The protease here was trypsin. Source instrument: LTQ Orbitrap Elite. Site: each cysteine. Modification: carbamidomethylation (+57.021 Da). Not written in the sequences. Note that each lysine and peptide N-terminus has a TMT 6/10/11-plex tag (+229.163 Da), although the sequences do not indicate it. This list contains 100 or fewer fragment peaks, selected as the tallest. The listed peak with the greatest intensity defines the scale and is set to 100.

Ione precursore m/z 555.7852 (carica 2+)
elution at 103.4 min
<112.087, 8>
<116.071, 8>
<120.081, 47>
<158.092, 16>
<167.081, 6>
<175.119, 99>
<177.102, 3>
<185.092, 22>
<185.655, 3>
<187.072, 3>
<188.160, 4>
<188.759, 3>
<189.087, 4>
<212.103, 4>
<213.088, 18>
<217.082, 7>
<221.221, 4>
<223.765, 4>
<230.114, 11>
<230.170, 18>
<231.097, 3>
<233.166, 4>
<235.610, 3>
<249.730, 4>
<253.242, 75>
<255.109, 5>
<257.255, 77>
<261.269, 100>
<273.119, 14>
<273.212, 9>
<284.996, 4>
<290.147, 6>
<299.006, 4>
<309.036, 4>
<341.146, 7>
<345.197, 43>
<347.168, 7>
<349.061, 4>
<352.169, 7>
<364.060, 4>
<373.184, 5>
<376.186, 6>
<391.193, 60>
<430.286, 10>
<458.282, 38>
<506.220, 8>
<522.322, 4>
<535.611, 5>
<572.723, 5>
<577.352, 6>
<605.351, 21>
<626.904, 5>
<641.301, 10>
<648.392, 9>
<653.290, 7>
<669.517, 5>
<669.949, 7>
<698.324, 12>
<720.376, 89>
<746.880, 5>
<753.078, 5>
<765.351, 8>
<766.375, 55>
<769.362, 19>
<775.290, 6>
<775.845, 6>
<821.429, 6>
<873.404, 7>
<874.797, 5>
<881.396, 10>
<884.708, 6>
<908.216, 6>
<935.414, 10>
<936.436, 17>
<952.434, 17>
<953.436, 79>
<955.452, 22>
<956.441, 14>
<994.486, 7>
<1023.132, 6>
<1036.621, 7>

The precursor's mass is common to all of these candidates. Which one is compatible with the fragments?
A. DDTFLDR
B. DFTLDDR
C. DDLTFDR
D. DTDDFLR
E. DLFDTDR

Answer: E
How many b and y ions does each candidate match? 6 for A, 6 for B, 6 for C, 4 for D and 11 for E.

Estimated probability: 99%
Annotated peaks: 175.119 is y1 | 720.376 is b4 | 391.193 is y3 | 766.375 is y6 | 120.081 is F immonium | 345.197 is b1 | 458.282 is b2 | 605.351 is b3 | 230.170 is cleaved tag | 158.092 is y1-NH3 | 273.119 is y2-NH3 | 430.286 is a2 | 506.220 is y4 | 112.087 is R-NH3 immonium | 217.082 is internal DT | 653.290 is y5 | 577.352 is a3 | 290.147 is y2 | 376.186 is internal LFD | 821.429 is b5 | 373.184 is y3-H2O | 189.087 is internal DT-CO